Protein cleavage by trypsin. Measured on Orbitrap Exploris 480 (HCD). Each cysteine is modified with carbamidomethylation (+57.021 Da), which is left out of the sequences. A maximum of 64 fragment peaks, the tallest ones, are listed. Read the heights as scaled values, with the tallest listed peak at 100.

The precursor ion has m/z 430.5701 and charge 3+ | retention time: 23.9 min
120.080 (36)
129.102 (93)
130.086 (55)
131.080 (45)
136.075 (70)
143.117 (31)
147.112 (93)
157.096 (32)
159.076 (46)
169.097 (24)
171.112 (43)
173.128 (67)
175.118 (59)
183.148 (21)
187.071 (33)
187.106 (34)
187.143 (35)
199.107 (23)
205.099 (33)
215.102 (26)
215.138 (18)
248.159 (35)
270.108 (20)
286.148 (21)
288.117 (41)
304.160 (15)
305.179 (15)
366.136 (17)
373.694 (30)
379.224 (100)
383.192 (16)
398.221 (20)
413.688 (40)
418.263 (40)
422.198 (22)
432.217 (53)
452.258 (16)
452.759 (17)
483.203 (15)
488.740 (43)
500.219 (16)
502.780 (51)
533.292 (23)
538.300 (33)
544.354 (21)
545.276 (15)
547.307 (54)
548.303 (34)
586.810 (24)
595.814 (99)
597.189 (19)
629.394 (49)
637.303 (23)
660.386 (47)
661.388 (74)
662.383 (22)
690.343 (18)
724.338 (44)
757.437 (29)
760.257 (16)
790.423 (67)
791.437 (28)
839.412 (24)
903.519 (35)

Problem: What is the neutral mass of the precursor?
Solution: First m/z − 1.00728, then × 3: 1288.688 Da.

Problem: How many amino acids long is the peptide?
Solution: Peptide length = 12 residues.

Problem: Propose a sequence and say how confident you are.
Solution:
#1 VDATIEKDLGTK - 99%

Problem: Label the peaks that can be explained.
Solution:
| m/z | ion |
|---|---|
| 129.102 | y1-H2O |
| 130.086 | y1-NH3 |
| 147.112 | y1 |
| 187.106 | a2 |
| 215.102 | b2 |
| 248.159 | y2 |
| 270.108 | int(DAT-H2O) |
| 288.117 | int(DAT) |
| 305.179 | y3 |
| 418.263 | y4 |
| 452.258 | y8++ |
| 452.759 | y8++ isotope |
| 502.780 | y9++ |
| 533.292 | y5 |
| 538.300 | y10++ |
| 586.810 | y11-H2O++ |
| 595.814 | y11++ |
| 661.388 | y6 |
| 790.423 | y7 |
| 903.519 | y8 |

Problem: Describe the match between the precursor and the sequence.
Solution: Calculated m/z: 430.5698; error: +0.8 ppm.

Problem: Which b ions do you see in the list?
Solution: b2.

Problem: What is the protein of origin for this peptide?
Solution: Probable protein disulfide-isomerase A4 (C14B9.2, P34329), residues 205 to 216.

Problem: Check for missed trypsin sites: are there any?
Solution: 1 altogether: after K7.